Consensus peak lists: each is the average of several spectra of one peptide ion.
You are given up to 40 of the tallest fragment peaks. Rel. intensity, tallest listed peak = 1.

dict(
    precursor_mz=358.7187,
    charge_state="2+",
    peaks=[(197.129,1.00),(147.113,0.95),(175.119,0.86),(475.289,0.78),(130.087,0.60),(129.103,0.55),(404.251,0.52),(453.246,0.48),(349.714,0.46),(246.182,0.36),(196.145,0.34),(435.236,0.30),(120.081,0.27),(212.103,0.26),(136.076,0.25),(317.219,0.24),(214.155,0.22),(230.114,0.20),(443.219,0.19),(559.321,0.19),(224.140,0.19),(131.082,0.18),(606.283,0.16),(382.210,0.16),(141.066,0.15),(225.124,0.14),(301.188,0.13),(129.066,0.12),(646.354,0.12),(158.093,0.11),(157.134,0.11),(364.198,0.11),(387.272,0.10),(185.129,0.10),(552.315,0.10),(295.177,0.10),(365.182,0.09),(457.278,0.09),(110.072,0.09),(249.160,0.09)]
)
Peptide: QLASAVK [99%]
Molecular formula: C31H57N9O10
Cleavages seen: 5 of 6
Residues the ladder does not order: Q1-L2
Fragment annotation: y1-H2O = 129.103 | y1-NH3 = 130.087 | y1 = 147.113 | internal LA-CO = 157.134 | internal LA = 185.129 | internal ASA-H2O = 212.103 | a2 = 214.155 | b2-H2O = 224.140 | b2-NH3 = 225.124 | internal ASA = 230.114 | y2 = 246.182 | b3-H2O = 295.177 | y3 = 317.219 | precursor-H2O^2 = 349.714 | b4-H2O = 382.210 | y4 = 404.251 | b5-H2O = 453.246 | y5-H2O = 457.278 | y5 = 475.289 | b6-H2O = 552.315

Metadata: In terms of species, the sample is from Escherichia coli. Method used for fragmentation: HCD.